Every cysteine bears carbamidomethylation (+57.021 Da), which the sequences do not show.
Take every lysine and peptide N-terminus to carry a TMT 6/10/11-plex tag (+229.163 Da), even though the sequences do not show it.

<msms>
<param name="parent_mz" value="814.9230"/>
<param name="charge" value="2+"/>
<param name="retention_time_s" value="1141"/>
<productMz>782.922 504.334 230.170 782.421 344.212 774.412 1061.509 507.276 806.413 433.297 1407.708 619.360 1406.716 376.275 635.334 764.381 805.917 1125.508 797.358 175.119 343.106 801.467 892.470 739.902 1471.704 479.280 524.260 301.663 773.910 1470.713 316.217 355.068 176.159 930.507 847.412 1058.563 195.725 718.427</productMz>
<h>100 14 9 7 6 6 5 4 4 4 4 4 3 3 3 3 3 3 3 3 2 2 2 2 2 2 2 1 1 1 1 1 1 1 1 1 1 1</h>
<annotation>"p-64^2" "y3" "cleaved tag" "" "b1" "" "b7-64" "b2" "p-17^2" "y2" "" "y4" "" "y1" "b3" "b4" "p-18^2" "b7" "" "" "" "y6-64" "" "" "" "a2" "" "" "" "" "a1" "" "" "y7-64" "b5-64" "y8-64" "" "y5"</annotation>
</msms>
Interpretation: NYQEM[Oxidation]VDAGK (prob. 0.99)
Modifications: oxidation on M5
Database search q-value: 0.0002
Stretches of unproven order: none

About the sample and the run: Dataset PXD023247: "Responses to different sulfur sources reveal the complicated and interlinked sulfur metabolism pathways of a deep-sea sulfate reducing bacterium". Organism(s): Oceanidesulfovibrio marinus. Recorded for this sample: run type: fraction series; strain: CS1; material: cells. Digestion protease: trypsin. Acquired on Q Exactive Plus with HCD.